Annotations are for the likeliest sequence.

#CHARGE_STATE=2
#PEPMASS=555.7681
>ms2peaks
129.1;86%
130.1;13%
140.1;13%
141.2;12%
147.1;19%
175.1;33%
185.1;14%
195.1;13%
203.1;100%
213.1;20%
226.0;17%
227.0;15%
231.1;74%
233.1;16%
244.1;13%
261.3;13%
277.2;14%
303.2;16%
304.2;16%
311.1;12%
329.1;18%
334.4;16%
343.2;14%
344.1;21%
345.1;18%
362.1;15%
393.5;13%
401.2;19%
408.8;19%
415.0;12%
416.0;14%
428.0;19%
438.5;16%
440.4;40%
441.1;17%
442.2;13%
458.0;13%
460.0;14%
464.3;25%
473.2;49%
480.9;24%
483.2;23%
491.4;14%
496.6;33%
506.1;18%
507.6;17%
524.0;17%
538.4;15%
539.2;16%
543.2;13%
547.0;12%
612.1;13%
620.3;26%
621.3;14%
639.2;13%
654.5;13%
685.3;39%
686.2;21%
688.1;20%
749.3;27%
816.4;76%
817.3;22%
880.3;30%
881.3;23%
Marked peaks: [(147.1, "y(1)"), (303.2, "y(2)"), (473.2, "y(4)"), (620.3, "y(5)"), (749.3, "y(6)"), (880.3, "y(7)"), (231.1, "b(2)"), (362.1, "b(3)"), (129.1, "y(1)-H2O"), (213.1, "b(2)-H2O"), (344.1, "b(3)-H2O"), (203.1, "a(2)"), (547.0, "prec-H2O²⁺")]
Candidates, best first: {"TEMEM[+15.9949]GLRK": "confident, 99%"}
Monoisotopic mass: 1109.5209 Da | Mass error: +0.7 ppm | Backbone bonds with an ion: 6 of 8 | Protein: Hexokinase-1 (Hk1, P05708)

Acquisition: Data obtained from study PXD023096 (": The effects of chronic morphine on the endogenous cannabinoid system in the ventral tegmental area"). Sample: Rattus norvegicus. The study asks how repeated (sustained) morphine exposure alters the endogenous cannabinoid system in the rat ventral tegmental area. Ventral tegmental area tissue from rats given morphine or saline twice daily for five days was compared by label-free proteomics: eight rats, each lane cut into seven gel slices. Conditions of this sample: strain: Sprague Dawley; material: ventral tegmental area tissue; extract: RIPA lysate, SDS-PAGE in-gel trypsin digest. The spectra were recorded on Orbitrap Fusion Lumos. Fragments were measured at unit resolution, so match them within 0.5 m/z.